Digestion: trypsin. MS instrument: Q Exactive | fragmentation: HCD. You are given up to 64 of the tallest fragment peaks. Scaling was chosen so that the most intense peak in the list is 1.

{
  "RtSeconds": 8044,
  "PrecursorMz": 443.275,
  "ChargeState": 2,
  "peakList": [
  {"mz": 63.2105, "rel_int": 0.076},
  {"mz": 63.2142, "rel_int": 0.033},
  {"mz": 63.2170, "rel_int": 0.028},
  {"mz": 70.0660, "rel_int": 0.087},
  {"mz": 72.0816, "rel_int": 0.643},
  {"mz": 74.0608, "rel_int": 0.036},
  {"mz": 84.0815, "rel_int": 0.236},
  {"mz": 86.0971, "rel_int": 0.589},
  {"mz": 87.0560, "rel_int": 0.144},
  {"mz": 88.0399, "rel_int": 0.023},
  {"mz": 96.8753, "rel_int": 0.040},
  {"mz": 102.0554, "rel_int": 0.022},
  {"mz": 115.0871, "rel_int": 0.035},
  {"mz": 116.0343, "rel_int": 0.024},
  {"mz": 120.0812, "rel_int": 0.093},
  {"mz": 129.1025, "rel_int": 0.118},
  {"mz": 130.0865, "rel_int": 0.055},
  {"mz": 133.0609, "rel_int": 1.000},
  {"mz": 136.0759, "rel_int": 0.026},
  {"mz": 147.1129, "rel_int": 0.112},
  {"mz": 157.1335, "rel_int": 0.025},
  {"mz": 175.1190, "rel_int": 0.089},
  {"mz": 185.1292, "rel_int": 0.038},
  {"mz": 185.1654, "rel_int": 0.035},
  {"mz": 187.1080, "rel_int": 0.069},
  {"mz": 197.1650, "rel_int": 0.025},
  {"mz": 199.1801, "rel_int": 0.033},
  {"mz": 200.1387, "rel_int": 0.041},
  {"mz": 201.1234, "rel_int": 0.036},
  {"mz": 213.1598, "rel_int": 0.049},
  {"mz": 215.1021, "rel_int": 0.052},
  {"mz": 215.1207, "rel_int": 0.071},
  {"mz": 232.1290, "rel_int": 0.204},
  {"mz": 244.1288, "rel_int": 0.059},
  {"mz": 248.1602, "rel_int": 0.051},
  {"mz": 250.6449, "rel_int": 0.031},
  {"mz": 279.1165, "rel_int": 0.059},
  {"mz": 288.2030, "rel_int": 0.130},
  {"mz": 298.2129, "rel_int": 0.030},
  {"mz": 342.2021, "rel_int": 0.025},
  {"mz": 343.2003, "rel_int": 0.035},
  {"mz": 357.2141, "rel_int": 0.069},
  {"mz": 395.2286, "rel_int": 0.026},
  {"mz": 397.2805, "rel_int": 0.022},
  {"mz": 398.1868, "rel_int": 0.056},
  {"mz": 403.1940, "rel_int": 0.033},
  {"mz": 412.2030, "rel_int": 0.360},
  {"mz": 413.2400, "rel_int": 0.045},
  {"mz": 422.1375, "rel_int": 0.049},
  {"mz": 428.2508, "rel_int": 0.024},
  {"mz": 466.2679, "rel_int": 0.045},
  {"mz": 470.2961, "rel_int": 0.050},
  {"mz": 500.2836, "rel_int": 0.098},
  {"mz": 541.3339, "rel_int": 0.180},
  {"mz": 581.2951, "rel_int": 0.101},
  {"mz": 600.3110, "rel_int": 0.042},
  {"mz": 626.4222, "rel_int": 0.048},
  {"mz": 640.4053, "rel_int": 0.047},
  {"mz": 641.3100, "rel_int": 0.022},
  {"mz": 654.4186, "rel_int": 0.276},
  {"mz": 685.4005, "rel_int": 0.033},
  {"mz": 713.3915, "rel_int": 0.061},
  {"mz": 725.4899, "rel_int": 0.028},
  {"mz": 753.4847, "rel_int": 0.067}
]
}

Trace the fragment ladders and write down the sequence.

The neutral mass of the precursor (m/z 443.275, 2+) is 884.535 Da.

b ladder, read from the N-terminal end, beginning with a proton (1.007):
b2 244.1288: +243.1215 = a gap that may be D + K, or R + S (this step gives no order)
b3 357.2141: +113.0853 = L/I
b4 470.2961: +113.0820 = L/I
b5 541.3339: +71.0378 = A
b6 654.4186: +113.0847 = L/I
b7 753.4847: +99.0661 = V
The whole peptide (MH+ - H2O) lies 114.05 above the last b ion, matching N

That gives [gap 243.1215]LLALVN; these steps do not settle the rest. Each L may be isoleucine.

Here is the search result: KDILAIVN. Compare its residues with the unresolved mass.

KD weighs 243.122, for the gap of 243.1215.
Its calculated mass is 884.533 Da, and the precursor gives 884.535.

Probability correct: 0.98
Fragment ions:
mz,ion
133.06,y1
72.08,V immonium
86.10,L/I immonium
654.42,b6
84.08,K-NH3 immonium
232.13,y2
541.33,b5
87.06,N immonium
357.21,b3
753.48,b7
244.13,b2
215.10,y2-NH3
470.30,b4
213.16,internal-IV
626.42,a6
413.24,internal-DILA
185.13,internal-LA
185.17,internal-IV-CO
298.21,internal-ILA
725.49,a7
157.13,internal-LA-CO
342.20,internal-DIL
116.03,y1-NH3
88.04,D immonium
397.28,internal-LAIV